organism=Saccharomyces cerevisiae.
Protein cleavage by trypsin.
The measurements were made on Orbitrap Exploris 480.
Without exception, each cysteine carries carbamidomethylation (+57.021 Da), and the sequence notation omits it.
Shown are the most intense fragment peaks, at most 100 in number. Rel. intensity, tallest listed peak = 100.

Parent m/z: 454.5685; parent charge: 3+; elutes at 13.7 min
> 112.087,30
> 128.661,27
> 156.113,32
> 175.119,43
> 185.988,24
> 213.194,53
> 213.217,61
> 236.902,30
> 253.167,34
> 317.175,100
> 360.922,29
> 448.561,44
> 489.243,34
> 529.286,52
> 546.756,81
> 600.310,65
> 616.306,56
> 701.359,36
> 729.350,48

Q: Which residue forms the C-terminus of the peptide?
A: Arginine, R.

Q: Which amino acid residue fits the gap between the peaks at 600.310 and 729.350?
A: The peaks are 129.040 apart, matching glutamate (E) with residue mass 129.043.

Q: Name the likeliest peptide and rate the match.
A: LRDTNESTNRR (0.99)

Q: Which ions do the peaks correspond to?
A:
- 175.119: y1
- 317.175: y5(2+)
- 489.243: y8(2+)
- 546.756: y9(2+)
- 600.310: b5
- 729.350: b6
- 529.286: y4-17
- 253.167: b2-17
- 701.359: a6
- 448.561: precursor-18(3+)
- 112.087: Imm-R-17

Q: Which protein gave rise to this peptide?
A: Endoplasmic reticulum vesicle protein 25 (ERV25, P54837), residues 168 to 178.